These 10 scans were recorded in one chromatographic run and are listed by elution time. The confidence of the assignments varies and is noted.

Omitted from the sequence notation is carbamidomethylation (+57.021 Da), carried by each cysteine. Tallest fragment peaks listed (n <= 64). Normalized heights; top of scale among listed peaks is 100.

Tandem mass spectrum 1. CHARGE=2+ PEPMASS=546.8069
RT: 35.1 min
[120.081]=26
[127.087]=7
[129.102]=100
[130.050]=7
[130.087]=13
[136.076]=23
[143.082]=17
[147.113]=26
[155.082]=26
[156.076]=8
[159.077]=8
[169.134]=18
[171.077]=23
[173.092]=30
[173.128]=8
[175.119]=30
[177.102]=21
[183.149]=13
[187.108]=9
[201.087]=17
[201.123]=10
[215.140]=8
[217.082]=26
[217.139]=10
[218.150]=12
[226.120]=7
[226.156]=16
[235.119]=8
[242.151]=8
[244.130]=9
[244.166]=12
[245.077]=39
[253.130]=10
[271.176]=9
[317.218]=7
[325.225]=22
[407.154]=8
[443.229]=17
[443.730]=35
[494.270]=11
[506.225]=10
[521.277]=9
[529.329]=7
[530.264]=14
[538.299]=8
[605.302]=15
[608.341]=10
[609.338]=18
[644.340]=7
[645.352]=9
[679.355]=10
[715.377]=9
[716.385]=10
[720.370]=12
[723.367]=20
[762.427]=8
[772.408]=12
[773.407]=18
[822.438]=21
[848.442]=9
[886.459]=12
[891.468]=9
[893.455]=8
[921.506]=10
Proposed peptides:
* [Carbamyl]-KVVDYQVAK | moderate
* K[Carbamyl]VVDYQVAK | very weak
The doubt is over which residue is modified.
Assignments for the leading candidate:
y1-H2O: 129.102
y1-NH3: 130.087
imm. Y: 136.076
y1: 147.113
y2-NH3: 201.123
y2: 218.150
b2: 271.176
y3: 317.218
y5: 608.341
y6: 723.367
y7: 822.438
y8: 921.506

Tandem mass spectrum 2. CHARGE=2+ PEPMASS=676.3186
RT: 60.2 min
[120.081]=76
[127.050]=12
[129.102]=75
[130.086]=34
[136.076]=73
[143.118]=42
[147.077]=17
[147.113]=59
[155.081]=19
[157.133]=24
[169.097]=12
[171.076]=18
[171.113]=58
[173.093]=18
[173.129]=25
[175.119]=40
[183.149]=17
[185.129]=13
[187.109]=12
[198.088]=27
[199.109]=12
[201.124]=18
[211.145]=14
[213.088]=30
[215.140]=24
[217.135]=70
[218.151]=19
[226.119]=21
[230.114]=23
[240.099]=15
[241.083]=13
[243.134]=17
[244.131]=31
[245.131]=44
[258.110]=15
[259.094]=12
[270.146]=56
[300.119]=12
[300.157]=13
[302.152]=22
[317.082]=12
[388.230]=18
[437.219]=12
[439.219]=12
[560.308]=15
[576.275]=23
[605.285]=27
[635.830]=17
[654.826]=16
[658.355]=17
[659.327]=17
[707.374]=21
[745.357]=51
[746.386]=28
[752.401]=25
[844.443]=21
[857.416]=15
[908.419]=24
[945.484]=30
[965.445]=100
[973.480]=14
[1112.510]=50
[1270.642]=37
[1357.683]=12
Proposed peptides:
* [Carbamyl]-TAYEHFAAEAAK | moderate
Assignments:
imm. F: 120.081
y1-H2O: 129.102
y1-NH3: 130.086
imm. Y: 136.076
y1: 147.113
b2-H2O: 198.088
y2-NH3: 201.124
y2: 218.151
y6: 560.308
y7: 707.374
y8: 844.443
y9: 973.480

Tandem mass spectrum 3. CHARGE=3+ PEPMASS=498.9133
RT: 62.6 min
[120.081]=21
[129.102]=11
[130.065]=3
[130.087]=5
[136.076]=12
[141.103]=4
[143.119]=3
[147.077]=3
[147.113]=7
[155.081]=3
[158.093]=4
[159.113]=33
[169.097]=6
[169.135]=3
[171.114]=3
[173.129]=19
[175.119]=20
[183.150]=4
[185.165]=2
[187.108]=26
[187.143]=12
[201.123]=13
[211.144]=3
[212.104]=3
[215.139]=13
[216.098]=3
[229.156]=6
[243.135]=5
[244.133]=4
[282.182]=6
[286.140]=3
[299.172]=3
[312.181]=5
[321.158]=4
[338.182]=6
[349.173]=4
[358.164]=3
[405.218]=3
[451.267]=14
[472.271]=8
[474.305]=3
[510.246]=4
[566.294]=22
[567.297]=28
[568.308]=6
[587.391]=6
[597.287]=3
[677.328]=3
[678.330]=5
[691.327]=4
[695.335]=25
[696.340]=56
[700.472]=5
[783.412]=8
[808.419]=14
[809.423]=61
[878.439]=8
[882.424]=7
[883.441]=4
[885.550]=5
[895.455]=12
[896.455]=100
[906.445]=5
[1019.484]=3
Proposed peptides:
* LTNFHGLDFTSDK | strong
Theoretical neutral mass: 1493.7151 Da
Assignments:
imm. F: 120.081
y1-H2O: 129.102
y1-NH3: 130.087
y1: 147.113
a2: 187.143
b2: 215.139
y2-H2O: 244.133
y3: 349.173
y9 2+: 510.246
y5: 597.287
y12 2+: 691.327
b7: 783.412
y8: 882.424
y9: 1019.484

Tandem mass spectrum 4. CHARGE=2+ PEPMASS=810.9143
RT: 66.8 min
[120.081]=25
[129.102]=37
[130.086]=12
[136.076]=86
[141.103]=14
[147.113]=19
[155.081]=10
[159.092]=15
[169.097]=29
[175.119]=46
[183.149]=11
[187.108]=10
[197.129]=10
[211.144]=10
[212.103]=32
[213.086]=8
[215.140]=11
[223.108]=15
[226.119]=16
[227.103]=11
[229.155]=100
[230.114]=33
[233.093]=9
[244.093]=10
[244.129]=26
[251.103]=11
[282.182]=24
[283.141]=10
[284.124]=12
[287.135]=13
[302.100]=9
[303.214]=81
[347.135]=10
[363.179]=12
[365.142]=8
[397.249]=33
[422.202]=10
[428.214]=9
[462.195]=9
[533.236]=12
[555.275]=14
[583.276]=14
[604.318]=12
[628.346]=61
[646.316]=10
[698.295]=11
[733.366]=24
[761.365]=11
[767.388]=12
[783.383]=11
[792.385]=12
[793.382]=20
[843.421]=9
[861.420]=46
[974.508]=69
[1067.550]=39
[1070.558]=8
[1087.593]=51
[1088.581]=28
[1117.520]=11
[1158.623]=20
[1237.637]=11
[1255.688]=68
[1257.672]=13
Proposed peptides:
* YSNPALLQEWDKR picked at isotope +1 | very strong
Theoretical neutral mass: 1618.8104 Da
Assignments:
imm. Y: 136.076
PA-CO internal: 141.103
imm. W: 159.092
PA internal: 169.097
y1: 175.119
NP internal: 212.103
a2: 223.108
b2-H2O: 233.093
DK internal: 244.129
b2: 251.103
PAL internal: 282.182
NPA internal: 283.141
y2: 303.214
b3-H2O: 347.135
b3: 365.142
y6-H2O 2+: 422.202
b4: 462.195
b5: 533.236
y4: 604.318
y10 2+: 628.346
b6: 646.316
y5: 733.366
y6-H2O: 843.421
y6: 861.420
y7: 974.508
y8-NH3: 1070.558
y8: 1087.593
y9: 1158.623
y10: 1255.688

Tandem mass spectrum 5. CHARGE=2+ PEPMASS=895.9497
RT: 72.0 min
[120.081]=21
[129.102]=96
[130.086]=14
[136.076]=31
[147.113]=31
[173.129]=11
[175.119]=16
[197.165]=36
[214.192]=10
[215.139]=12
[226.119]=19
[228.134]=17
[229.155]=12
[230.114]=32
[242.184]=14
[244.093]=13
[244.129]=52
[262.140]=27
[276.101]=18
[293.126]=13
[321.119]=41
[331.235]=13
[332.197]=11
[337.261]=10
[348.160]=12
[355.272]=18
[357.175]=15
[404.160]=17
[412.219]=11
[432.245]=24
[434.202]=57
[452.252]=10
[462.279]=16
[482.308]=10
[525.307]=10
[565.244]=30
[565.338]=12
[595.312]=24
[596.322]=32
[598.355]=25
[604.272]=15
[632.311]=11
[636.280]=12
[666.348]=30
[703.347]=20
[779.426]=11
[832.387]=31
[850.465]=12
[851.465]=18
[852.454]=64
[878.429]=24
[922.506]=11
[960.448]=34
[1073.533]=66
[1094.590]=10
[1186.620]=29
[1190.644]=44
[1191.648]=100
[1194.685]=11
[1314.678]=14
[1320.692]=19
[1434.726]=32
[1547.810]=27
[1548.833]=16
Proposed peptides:
* SIM[Oxidation]QQILQEANSANAR picked at isotope +1 | very strong
Theoretical neutral mass: 1788.8788 Da
Assignments:
a2: 173.129
y1: 175.119
b3: 348.160
b4-CH4SO: 412.219
b5: 604.272
y6: 632.311
y7: 703.347
y8: 832.387
y9: 960.448
y10: 1073.533
b10-CH4SO: 1094.590
y11: 1186.620
y12: 1314.678

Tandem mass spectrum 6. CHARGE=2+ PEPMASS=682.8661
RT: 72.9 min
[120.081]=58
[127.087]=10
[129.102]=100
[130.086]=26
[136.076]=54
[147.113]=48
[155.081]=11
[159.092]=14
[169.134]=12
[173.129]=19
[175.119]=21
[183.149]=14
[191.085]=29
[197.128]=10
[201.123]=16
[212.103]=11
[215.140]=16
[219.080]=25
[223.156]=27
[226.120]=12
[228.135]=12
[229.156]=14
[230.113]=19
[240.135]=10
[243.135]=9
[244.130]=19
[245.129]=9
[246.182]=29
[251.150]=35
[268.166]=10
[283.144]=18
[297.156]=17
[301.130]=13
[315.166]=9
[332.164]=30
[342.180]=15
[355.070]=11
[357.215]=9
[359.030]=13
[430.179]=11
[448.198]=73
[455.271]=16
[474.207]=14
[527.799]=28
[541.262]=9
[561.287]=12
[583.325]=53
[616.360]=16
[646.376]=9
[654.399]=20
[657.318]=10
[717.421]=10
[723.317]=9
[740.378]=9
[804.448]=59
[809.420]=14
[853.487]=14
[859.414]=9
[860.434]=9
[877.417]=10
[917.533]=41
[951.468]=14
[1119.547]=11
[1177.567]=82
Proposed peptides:
* FYHLSAGTLEVK | very strong
Theoretical neutral mass: 1363.7136 Da
Assignments:
imm. F: 120.081
y1-H2O: 129.102
y1-NH3: 130.086
imm. Y: 136.076
y1: 147.113
AGT-H2O internal: 212.103
y2-NH3: 229.156
AGT internal: 230.113
y2: 246.182
a2: 283.144
y3-H2O: 357.215
b3: 448.198
y10 2+: 527.799
b4: 561.287
y6: 646.376
y7: 717.421
y8: 804.448
b8-H2O: 859.414
b8: 877.417
y9: 917.533
b10: 1119.547

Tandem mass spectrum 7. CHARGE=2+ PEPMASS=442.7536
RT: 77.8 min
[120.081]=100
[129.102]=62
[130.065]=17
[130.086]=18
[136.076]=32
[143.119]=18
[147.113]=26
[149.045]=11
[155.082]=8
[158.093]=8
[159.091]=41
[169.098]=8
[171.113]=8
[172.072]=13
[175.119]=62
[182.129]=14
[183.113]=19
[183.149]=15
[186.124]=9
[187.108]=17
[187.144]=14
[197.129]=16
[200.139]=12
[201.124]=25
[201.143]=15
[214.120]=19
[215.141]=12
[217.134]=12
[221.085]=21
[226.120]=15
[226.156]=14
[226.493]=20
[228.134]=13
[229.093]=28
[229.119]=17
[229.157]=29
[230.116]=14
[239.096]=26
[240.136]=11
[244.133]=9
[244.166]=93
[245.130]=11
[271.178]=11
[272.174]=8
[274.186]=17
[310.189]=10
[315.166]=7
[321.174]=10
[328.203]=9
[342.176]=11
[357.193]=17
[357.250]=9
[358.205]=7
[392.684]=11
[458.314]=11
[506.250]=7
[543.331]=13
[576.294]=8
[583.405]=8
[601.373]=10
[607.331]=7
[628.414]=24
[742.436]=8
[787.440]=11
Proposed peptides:
* [Carbamyl]-GAGLWIPK | strong
Theoretical neutral mass: 883.4916 Da
Assignments:
y1-H2O: 129.102
y1-NH3: 130.086
y1: 147.113
imm. W: 159.091
b2: 172.072
y2-H2O: 226.156
b3: 229.093
y2: 244.166
b4: 342.176
GLW internal: 357.193
y3: 357.250
y4: 543.331

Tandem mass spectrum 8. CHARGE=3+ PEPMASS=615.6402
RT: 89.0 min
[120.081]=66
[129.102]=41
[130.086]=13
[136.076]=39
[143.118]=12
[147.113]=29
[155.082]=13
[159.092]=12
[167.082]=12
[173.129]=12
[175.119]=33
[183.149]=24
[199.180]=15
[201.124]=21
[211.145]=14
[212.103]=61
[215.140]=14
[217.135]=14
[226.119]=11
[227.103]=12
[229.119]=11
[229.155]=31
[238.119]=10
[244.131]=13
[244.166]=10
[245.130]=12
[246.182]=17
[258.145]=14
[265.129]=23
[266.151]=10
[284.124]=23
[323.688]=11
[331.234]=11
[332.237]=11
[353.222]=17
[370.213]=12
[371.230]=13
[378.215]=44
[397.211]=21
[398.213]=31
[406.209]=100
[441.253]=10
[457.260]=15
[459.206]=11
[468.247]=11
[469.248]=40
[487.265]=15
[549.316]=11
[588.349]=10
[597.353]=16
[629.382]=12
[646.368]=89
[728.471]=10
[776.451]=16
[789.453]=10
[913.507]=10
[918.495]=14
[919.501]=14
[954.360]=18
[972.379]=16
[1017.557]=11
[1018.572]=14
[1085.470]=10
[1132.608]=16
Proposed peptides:
* AGMTHDEETLIPNIFR picked at isotope +1 | moderate
Assignments:
imm. F: 120.081
y1: 175.119
y5 2+: 323.688
y4: 549.316
y5: 646.368
b9-H2O: 954.360
b9: 972.379
b10: 1085.470

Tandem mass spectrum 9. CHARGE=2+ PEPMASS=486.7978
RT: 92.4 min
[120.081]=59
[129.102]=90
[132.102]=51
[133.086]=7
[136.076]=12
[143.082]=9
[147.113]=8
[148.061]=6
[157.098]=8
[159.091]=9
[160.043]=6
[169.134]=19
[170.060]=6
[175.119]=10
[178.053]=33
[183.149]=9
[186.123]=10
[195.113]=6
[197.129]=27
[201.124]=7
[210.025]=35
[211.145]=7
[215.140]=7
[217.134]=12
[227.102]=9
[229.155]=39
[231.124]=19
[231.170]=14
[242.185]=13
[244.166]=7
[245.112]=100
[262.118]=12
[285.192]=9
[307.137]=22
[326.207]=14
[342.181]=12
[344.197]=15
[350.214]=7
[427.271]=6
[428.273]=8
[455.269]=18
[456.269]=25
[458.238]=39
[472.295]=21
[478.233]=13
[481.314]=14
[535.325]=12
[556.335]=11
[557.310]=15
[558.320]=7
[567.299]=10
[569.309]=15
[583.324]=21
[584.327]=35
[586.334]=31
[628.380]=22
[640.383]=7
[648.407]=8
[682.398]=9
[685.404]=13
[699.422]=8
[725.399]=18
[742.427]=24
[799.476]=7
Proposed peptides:
* [Carbamyl]-LKPVFNVI | strong
Theoretical neutral mass: 971.5804 Da
Assignments:
imm. F: 120.081
a1: 129.102
y1: 132.102
b1: 157.098
y2: 231.170
b2: 285.192
PVF internal: 344.197
PVFN internal: 458.238
KPVF internal: 472.295
b4: 481.314
PVFNV internal: 557.310
b5: 628.380
b6-NH3: 725.399
b6: 742.427
y7-NH3: 799.476

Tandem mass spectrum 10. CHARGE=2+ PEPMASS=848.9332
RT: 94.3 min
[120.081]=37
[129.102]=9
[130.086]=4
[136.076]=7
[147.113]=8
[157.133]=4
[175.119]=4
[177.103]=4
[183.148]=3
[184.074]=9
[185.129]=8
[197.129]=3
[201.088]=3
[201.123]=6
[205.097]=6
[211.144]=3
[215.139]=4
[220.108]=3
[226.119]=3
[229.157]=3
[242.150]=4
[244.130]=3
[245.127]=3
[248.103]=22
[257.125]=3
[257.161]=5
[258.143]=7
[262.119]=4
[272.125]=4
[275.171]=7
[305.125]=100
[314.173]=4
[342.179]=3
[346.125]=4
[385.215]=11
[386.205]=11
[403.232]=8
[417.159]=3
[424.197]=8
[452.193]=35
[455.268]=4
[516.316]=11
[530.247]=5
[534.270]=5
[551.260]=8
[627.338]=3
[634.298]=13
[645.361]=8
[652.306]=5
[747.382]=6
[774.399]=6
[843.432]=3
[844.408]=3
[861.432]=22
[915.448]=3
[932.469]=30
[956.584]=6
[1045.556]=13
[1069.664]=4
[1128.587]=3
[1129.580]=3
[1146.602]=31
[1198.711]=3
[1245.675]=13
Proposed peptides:
* [Carbamyl]-GFGFVTLASEELQQK | strong
Theoretical neutral mass: 1695.8468 Da
Assignments:
imm. F: 120.081
y1-H2O: 129.102
y1-NH3: 130.086
y1: 147.113
LA-CO internal: 157.133
FG-CO internal: 177.103
LA internal: 185.129
TL-H2O internal: 197.129
VT internal: 201.123
FG internal: 205.097
TL internal: 215.139
a2: 220.108
LQ internal: 242.150
b2: 248.103
QQ internal: 257.125
y2-H2O: 257.161
y2-NH3: 258.143
y2: 275.171
b3: 305.125
SEE internal: 346.125
y3-NH3: 386.205
y3: 403.232
ASEE internal: 417.159
a4: 424.197
b4: 452.193
y4: 516.316
b5: 551.260
b6-H2O: 634.298
y5: 645.361
b6: 652.306
b7-H2O: 747.382
y6: 774.399
y7-NH3: 844.408
y7: 861.432
y8-NH3: 915.448
y8: 932.469
y9: 1045.556
y10-H2O: 1128.587
y10-NH3: 1129.580
y10: 1146.602
y11: 1245.675

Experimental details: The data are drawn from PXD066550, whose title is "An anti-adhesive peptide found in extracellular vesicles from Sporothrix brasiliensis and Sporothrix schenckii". This one is from Sporothrix sp. Extracellular vesicles were isolated from two sporotrichosis agents, Sporothrix brasiliensis and Sporothrix schenckii, grown on solid medium, and their protein cargo was characterised by label-free proteomics to find shared and species-specific components. Three biological replicates per species were run, mostly in technical duplicate. For digestion, trypsin was used. The spectra come from Orbitrap Exploris 480, and fragmentation was by HCD.